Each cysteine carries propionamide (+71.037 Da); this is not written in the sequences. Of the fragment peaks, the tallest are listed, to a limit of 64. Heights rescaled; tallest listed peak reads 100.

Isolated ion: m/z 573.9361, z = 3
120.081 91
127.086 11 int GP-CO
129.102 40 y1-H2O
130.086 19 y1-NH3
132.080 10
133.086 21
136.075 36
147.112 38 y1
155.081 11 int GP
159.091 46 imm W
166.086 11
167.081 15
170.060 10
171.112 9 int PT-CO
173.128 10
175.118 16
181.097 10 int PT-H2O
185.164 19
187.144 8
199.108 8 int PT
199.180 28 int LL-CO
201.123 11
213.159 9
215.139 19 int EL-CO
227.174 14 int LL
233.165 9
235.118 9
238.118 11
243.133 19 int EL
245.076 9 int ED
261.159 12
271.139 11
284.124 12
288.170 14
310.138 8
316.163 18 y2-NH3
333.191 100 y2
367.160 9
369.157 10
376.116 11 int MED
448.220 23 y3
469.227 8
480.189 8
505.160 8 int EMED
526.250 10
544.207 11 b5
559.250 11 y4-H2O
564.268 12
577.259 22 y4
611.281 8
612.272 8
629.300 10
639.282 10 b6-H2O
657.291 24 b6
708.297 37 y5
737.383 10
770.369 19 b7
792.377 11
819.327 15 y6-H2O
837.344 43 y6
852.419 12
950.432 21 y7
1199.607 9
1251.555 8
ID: (fo)-MGPTELLIEMEDWK
Match probability: 50%
Runners-up: MGPT(fo)ELLIEMEDWK (25%)
Neutral mass: 1718.786 Da

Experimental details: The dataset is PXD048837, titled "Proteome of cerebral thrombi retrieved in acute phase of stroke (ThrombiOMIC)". Species sampled: Homo sapiens. Recorded for this sample: material: cerebral thrombus; clinical group: acute ischemic stroke with large vessel occlusion; treatment: mechanical thrombectomy; extract: gel portion 130-40 kDa, in-gel tryptic digest. Peptides were generated by digestion with trypsin. Run on Q Exactive, fragmented with HCD.